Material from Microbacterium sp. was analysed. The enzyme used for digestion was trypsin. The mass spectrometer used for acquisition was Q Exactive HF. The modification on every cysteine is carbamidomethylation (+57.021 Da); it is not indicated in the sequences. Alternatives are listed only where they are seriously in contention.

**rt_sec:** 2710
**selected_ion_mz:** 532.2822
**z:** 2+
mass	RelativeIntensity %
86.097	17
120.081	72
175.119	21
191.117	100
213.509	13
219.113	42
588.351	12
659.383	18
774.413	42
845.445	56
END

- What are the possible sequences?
  AFADAQLATR
Confidence: 99%
Other contenders: none close

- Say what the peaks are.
  y_1 (175.119); y_5 (588.351); y_6 (659.383); y_7 (774.413); y_8 (845.445); b_2 (219.113); a_2 (191.117); imm. L/I (86.097); imm. F (120.081)

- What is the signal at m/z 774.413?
  The peak at m/z 774.413 is assigned to y_7, which represents the last 7 residues (DAQLATR), charge 1+.